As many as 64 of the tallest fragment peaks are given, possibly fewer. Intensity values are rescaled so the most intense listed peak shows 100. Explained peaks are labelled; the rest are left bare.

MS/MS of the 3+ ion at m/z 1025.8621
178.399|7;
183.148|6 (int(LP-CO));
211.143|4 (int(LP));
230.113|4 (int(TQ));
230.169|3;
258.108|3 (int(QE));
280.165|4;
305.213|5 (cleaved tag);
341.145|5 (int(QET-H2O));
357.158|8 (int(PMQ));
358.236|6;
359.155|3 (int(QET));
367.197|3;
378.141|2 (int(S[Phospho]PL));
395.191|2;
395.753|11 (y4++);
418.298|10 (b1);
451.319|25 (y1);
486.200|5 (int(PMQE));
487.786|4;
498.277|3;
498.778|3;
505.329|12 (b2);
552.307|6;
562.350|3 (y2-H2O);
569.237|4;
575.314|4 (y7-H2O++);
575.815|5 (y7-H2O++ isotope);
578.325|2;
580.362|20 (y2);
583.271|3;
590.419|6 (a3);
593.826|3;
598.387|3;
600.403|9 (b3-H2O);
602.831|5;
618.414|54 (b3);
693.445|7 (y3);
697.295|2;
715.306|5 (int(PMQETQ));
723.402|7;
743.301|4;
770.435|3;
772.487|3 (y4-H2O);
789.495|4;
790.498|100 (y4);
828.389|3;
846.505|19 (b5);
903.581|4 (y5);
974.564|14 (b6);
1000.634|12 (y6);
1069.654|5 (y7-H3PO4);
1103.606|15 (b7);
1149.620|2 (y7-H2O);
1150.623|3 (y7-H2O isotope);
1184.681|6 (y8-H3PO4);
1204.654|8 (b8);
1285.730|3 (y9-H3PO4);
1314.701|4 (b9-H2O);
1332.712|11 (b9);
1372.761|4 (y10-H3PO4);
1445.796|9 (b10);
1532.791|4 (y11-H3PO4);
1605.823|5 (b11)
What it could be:
  [TMTpro]-LSLPMQETQLC[Carbamidomethyl]STDS[Phospho]PLPLEK[TMTpro] (prob. 99%)
Mods: a TMTpro tag on the N-terminus, carbamidomethylation on C11, phosphorylation on S15 and a TMTpro tag on K21; Formula: C118[13C]14H222N27[15N]4O45PS2; Theoretical neutral mass: 3074.5566 Da; Precursor error: +2.6 ppm; Explained intensity: 84%; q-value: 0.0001; From protein: Golgin subfamily A member 3 (GOLGA3, Q08378); Precursor neutral mass: 3074.564 Da; Residues whose order the peaks leave open: P4-M5, S12-S15

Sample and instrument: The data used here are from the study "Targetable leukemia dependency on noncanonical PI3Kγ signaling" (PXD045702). Species sampled: Homo sapiens. The protease used was trypsin. Fragment spectra were generated by HCD and measured on Orbitrap Fusion Lumos.